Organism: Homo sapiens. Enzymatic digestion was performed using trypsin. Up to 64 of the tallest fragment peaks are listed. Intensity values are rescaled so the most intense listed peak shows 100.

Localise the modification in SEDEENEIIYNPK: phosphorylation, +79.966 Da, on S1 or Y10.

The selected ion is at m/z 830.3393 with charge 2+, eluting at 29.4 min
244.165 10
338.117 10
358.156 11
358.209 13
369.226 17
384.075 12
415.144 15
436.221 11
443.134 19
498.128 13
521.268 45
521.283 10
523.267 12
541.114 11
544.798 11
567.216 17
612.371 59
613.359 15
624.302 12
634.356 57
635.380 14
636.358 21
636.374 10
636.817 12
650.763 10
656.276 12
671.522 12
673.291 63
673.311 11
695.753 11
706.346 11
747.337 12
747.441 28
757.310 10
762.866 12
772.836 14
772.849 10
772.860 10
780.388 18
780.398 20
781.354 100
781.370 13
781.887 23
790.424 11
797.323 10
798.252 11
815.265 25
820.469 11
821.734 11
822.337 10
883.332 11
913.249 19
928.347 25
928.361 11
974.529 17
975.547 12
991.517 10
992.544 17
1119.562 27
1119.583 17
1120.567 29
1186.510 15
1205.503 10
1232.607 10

Compatible with y4 at 521.268, y5 at 634.356 and y6 at 747.441: S1. Not compatible: Y10. So it is S1: S[+79.9663]EDEENEIIYNPK.

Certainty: 99%
Labelled peaks: {"y2": 244.17, "y3": 358.21, "y4": 521.27, "y5": 634.36, "y6": 747.44, "y9": 1119.56, "b4": 541.11, "b7": 913.25, "y11-H2O^2": 673.31, "b4-H3PO4": 443.13, "b7-H3PO4": 815.27, "b8-H3PO4": 928.35, "a3": 384.08, "parent-H3PO4^2": 781.35, "y9 isotope": 1120.57}